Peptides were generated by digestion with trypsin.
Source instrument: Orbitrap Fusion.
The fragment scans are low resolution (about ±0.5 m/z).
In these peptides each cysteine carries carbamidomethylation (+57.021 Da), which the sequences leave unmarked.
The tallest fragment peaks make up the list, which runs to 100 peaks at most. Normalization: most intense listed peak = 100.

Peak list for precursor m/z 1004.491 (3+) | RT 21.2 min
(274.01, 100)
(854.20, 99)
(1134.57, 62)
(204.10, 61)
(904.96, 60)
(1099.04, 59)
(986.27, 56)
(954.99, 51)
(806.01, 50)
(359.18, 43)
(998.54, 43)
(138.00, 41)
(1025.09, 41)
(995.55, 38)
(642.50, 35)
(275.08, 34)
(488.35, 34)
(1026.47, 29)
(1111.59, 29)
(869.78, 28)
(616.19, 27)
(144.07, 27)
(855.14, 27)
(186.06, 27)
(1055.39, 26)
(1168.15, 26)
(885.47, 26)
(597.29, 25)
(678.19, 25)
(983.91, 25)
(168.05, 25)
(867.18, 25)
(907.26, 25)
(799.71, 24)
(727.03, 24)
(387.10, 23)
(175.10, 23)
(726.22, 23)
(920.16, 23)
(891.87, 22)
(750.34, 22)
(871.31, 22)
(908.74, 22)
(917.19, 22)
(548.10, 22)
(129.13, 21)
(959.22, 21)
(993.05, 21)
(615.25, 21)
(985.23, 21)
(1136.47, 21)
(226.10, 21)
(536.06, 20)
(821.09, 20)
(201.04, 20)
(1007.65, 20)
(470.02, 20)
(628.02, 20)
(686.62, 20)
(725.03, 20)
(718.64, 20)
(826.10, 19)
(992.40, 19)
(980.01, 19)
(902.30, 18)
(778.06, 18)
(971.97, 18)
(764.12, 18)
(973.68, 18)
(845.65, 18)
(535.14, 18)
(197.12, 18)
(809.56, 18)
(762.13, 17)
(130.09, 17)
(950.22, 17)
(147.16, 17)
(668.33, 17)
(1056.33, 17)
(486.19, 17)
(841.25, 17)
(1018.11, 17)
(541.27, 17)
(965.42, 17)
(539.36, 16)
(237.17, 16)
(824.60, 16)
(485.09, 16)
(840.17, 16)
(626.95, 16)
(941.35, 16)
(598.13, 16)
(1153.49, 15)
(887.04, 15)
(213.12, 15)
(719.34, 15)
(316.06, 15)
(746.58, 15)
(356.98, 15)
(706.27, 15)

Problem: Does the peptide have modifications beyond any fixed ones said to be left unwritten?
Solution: No reportable modification.

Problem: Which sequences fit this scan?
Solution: TGDITQQASNNVAASSITVQSENFSADKK
Conf.: very strong

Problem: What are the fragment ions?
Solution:
mz,ion
147.16,y1
274.01,b3
275.08,y2
387.10,b4
616.19,b6
726.22,b7-H2O
821.09,y15++ or b17-H2O++
891.87,y17++
902.30,b9
941.35,y18++
1055.39,y20++
1099.04,y21++
1134.57,y22++
1136.47,y10-NH3
1153.49,y10

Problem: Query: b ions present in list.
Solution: b3, b4, b6 and b9.

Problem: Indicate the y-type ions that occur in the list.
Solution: y1, y2, y10, y17, y18, y20, y21 and y22.

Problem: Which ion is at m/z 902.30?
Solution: Ion: b9. m/z: 902.30. Corresponds to the first 9 residues (TGDITQQAS), charge 1+.

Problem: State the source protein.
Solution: NAD(+) hydrolase sarm1 (Sarm, Q6IDD9, Drosophila melanogaster), residues 223 to 251.